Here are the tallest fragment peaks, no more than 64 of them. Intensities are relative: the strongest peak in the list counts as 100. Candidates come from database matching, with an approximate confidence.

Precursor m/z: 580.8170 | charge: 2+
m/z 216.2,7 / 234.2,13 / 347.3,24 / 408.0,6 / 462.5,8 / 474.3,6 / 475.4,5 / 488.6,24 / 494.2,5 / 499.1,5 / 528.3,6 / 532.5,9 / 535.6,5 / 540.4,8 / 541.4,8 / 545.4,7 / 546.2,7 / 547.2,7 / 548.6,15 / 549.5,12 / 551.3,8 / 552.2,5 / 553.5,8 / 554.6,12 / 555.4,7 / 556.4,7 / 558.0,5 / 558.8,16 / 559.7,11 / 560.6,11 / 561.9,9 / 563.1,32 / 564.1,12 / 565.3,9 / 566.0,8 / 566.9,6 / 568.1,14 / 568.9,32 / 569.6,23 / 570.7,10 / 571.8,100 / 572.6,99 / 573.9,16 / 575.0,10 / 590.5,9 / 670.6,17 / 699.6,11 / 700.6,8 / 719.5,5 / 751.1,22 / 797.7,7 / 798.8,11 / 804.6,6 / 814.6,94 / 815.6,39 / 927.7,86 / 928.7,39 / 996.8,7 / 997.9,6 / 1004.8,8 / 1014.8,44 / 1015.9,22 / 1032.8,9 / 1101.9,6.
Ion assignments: 234.2: y2 +SK, 347.3: y3 +L, 462.5: y4 +D, 590.5: y5 +Q, 719.5: y6 +E, 1004.8: y9 +ALT, 699.6: b6, 814.6: b7 +D, 927.7: b8 +L, 1014.8: b9 +S, 553.5: b5-H2O, 554.6: b5-NH3, 797.7: b7-NH3, 996.8: b9-H2O, 815.6: b7 iso1, 928.7: b8 iso1, 997.9: b9-H2O iso1, 1015.9: b9 iso1
Call: RALTEQDLSK
Posterior probability: 99%
PTMs: none | Elemental formula: C48H85N15O18 | Theoretical neutral mass: 1159.6197 Da | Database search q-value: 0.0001

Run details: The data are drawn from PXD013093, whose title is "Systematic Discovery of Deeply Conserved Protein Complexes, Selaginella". The sample derives from Selaginella moellendorffii. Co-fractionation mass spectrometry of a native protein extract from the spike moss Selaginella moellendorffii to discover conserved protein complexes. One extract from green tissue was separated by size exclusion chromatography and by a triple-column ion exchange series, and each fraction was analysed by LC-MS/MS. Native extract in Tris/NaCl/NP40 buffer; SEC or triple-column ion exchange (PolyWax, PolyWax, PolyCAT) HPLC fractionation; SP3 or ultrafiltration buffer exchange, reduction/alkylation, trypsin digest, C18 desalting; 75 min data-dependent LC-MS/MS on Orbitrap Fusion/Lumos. Conditions of this sample: run type: fraction series; material: green tissue; extract: native protein extract, size exclusion chromatography; fraction: SEC fraction 20. The protease used was trypsin. Mass spectrometer used: Orbitrap Fusion Lumos. Expect fragment mass errors of up to 0.5 m/z.